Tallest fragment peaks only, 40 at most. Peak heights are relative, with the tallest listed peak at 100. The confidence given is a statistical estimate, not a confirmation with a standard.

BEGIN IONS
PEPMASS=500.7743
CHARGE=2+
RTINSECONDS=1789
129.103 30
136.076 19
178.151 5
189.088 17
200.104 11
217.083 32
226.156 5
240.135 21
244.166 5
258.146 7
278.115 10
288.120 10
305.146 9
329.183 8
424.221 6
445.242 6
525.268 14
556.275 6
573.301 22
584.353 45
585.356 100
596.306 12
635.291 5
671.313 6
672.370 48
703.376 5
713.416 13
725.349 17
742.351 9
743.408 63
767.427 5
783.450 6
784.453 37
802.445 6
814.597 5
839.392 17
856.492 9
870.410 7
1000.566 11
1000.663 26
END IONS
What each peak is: y2 244.166, y4 445.242, y5 573.301, y6 672.370, y7 743.408, y8 856.492, b3 258.146, b4 329.183, y1-H2O 129.103, y2-H2O 226.156, y5-NH3 556.275, b3-H2O 240.135
First choice: GSLAVQNSPK
Chance of being right: 0.99
Formula: C42H73N13O15 | Calculated monoisotopic mass: 999.5349 Da | Cleavages seen: 6 of 9 | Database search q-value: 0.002 | Source protein: Negative elongation factor E (NELFE, P18615) | Protein's organism: Homo sapiens | Neutral mass: 999.534 Da | Order taken from the database: G1-S2, N7-S8, P9-K10

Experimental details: The analysed material came from Homo sapiens. HLA-I immunoprecipitation with W6/32 antibody, peptides eluted in 10% acetic acid, fractionated by RP-HPLC (odd/even pools), analysed on Ultimate 3000 RSLCnano with Fusion Lumos, C18 column, DDA, label-free. The sample: strain: ECN90 beta-cell line; material: pancreatic beta cells; treatment: interferon-alpha; fraction: odd HPLC fractions pool. The spectra come from peptides that were not subjected to protease digestion.